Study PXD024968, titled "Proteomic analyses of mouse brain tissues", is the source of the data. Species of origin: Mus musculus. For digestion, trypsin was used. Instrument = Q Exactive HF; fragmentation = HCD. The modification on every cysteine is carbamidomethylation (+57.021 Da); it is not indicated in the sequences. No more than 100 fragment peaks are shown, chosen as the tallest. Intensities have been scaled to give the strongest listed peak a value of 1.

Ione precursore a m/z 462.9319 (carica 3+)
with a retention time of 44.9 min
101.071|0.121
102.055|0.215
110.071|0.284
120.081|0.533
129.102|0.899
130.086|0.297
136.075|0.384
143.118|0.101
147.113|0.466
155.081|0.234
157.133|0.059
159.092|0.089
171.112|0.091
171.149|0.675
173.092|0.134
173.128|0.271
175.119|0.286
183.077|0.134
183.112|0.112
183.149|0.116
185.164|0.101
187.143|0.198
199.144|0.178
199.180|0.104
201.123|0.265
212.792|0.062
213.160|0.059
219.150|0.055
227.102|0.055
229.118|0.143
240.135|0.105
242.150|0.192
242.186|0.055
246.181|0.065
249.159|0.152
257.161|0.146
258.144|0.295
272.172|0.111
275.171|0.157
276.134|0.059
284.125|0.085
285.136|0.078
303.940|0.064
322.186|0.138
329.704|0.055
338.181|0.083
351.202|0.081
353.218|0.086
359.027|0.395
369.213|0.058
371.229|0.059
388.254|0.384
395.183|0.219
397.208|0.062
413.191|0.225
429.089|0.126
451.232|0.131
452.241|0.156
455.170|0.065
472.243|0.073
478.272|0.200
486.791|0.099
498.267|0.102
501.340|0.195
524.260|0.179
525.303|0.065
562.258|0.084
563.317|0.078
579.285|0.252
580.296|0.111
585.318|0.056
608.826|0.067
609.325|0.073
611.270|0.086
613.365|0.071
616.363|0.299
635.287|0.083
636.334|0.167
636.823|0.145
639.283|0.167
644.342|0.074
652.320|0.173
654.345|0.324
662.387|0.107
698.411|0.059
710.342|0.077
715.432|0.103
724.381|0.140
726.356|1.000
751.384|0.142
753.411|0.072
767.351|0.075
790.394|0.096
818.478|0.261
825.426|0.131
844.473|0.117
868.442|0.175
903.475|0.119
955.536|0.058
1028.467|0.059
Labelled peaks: 101.071: Q immonium; 102.055: a1; 129.102: y1-H2O; 130.086: y1-NH3; 147.113: y1; 173.092: a2; 183.077: b2-H2O; 257.161: y2-H2O; 258.144: y2-NH3; 275.171: y2; 284.125: b3-H2O; 371.229: y3-NH3; 388.254: y3; 397.208: b4-H2O; 478.272: y8-NH3^2; 486.791: y8^2; 501.340: y4; 525.303: b5-H2O; 616.363: y5; 654.345: b6-H2O; 698.411: y6-NH3; 715.432: y6; 753.411: b7-H2O; 844.473: y7; 868.442: b8-H2O; 955.536: y8-NH3
Potential peptides:
1. EATLKEVDILQK (confidence 99%)
Mods: none; Share of listed intensity explained: 31%; Bonds covered: 8 of 11; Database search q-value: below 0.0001; Source protein: Phosphorylase b kinase gamma catalytic chain, skeletal muscle/heart isoform (Phkg1, P07934); Residues: 69-80; Protein's organism: Mus musculus
Probably mixed in: HFQPEVQWYR, charge 3, m/z 463.89; its peaks: 175.119: y1; 285.136: b2; 338.181: y2; 413.191: b3; 524.260: y3; 639.283: b5; 652.320: y4; 751.384: y5